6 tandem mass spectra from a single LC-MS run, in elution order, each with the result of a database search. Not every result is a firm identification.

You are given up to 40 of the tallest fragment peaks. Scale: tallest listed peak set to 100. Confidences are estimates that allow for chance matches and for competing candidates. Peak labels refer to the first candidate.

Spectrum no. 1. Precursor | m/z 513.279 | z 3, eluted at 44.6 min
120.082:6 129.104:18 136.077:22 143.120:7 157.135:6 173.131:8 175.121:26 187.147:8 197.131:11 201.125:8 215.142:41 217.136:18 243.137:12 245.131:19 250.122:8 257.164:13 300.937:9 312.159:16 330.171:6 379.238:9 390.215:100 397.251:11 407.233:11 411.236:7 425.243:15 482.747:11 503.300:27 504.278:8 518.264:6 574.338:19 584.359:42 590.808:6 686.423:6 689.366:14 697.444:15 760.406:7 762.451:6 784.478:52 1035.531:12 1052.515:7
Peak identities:
m/z 175.121: y1
m/z 390.215: y4
m/z 503.300: y5
m/z 574.338: y6
m/z 689.366: y7
m/z 760.406: y8
m/z 1052.515: y10
m/z 590.808: y11^2
m/z 245.131: b2
m/z 482.747: b8^2
m/z 1035.531: b9
m/z 518.264: b9^2
m/z 217.136: a2
m/z 120.082: F immonium
m/z 136.077: Y immonium
Proposed sequence: PFIKEYADAIGASR
Confidence: 99%
Runners-up: n/a

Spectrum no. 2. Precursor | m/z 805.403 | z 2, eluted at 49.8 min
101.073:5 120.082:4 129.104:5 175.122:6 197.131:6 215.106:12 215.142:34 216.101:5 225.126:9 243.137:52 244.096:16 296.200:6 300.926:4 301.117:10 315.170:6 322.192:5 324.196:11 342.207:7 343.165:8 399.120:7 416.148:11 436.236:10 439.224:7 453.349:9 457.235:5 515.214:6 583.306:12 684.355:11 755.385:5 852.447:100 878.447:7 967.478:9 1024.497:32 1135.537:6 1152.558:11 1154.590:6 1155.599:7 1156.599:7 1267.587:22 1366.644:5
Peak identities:
m/z 175.122: y1
m/z 322.192: y2
m/z 436.236: y3
m/z 583.306: y4
m/z 684.355: y5
m/z 852.447: y7
m/z 967.478: y8
m/z 1024.497: y9
m/z 1152.558: y10
m/z 1267.587: y11
m/z 1366.644: y12
m/z 243.137: b2
m/z 342.207: b3
m/z 457.235: b4
m/z 1135.537: y10-NH3
m/z 225.126: b2-H2O
m/z 324.196: b3-H2O
m/z 439.224: b4-H2O
m/z 215.142: a2
m/z 215.106: internal VD
m/z 216.101: internal DQ-CO
m/z 244.096: internal DQ
m/z 301.117: internal DQG
m/z 343.165: internal VDQ
m/z 416.148: internal DQGD
m/z 101.073: Q immonium
m/z 120.082: F immonium
Proposed sequence: ELVDQGDPATFNFR at M+1
Confidence: 99%
Runners-up: n/a

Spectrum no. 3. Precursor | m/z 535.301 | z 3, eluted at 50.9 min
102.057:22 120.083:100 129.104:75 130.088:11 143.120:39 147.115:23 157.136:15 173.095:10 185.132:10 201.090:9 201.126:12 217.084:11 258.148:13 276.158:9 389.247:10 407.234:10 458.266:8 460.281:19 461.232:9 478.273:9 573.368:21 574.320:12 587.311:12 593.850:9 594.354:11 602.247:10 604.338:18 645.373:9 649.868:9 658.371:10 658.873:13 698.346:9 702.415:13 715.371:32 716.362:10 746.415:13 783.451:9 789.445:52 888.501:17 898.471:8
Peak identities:
m/z 147.115: y1
m/z 276.158: y2
m/z 389.247: y3
m/z 460.281: y4
m/z 573.368: y5
m/z 702.415: y6
m/z 789.445: y7
m/z 458.266: b4
m/z 587.311: b5
m/z 715.371: b6
m/z 129.104: y1-H2O
m/z 130.088: y1-NH3
m/z 258.148: y2-H2O
m/z 698.346: b6-NH3
m/z 102.057: E immonium
Proposed sequence: KSLEEQVSELALEK at M+1
Confidence: 99%
Runners-up: n/a

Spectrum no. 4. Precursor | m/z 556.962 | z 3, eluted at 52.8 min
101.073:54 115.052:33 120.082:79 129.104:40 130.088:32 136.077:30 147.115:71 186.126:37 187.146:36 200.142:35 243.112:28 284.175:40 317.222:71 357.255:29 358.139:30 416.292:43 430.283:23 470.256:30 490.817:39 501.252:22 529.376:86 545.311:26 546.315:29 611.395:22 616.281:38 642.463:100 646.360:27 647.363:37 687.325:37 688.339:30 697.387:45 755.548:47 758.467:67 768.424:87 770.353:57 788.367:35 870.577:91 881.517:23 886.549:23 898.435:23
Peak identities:
m/z 147.115: y1
m/z 284.175: y2
m/z 470.256: y3
m/z 697.387: y5
m/z 768.424: y6
m/z 881.517: y7
m/z 501.252: b5
m/z 616.281: b6
m/z 788.367: b8
m/z 129.104: y1-H2O
m/z 130.088: y1-NH3
m/z 770.353: b8-H2O
m/z 120.082: F immonium
Proposed sequence: KN(-17.03)GFADATIANIWHK
Confidence: 70%
Runners-up: n/a

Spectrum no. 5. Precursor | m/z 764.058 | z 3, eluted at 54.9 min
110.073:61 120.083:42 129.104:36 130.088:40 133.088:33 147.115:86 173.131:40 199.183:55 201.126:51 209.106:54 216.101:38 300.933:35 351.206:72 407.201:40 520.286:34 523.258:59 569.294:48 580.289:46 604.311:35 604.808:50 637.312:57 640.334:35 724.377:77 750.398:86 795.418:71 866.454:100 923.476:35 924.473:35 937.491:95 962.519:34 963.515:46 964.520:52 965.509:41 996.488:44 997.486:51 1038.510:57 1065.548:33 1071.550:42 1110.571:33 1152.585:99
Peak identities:
m/z 147.115: y1
m/z 407.201: y3
m/z 520.286: y4
m/z 724.377: y6
m/z 795.418: y7
m/z 866.454: y8
m/z 937.491: y9
m/z 1065.548: y10
m/z 1152.585: y11
m/z 209.106: b2
m/z 580.289: b6
m/z 637.312: b7
m/z 750.398: b8
m/z 1038.510: b11
m/z 569.294: b12^2
m/z 129.104: y1-H2O
m/z 130.088: y1-NH3
m/z 173.131: internal IS-CO
m/z 201.126: internal IS
m/z 216.101: internal SQ
m/z 110.073: H immonium
m/z 120.083: F immonium
Proposed sequence: AHASNVGISSNVSQAAAGFLMEK at M+1
Confidence: 99%
Runners-up: n/a

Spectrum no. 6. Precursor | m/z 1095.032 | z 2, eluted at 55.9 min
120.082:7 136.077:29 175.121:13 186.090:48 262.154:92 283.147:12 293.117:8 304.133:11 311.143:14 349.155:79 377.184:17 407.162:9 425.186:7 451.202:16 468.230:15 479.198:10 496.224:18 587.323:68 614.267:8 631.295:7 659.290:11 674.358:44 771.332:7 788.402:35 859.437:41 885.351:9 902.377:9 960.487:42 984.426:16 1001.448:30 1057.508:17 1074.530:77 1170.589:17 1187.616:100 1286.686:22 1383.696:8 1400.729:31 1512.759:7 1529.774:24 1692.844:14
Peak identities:
m/z 175.121: y1
m/z 262.154: y2
m/z 377.184: y3
m/z 587.323: y5
m/z 674.358: y6
m/z 788.402: y7
m/z 859.437: y8
m/z 960.487: y9
m/z 1074.530: y10
m/z 1187.616: y11
m/z 1286.686: y12
m/z 1400.729: y13
m/z 1529.774: y14
m/z 1692.844: y15
m/z 186.090: b2
m/z 349.155: b3
m/z 496.224: b4
m/z 659.290: b5
m/z 902.377: b7
m/z 1001.448: b8
m/z 1057.508: y10-NH3
m/z 1170.589: y11-NH3
m/z 1383.696: y13-NH3
m/z 1512.759: y14-NH3
m/z 479.198: b4-NH3
m/z 885.351: b7-NH3
m/z 984.426: b8-NH3
m/z 468.230: a4
m/z 631.295: a5
m/z 283.147: internal YF-CO
m/z 293.117: internal YE
m/z 311.143: internal YF
m/z 407.162: internal YEN
m/z 425.186: internal NYF
m/z 120.082: F immonium
m/z 136.077: Y immonium
Proposed sequence: ANYFYENVLNTANSPLDSR at M+1
Confidence: 99%
Runners-up: n/a

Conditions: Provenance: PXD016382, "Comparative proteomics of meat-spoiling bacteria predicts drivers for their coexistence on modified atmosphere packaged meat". The sample: material: bacterial cells; medium: meat simulation medium; time: exponential growth phase. Proteins were cut into peptides with trypsin. Instrument = Q Exactive HF-X; fragmentation = HCD.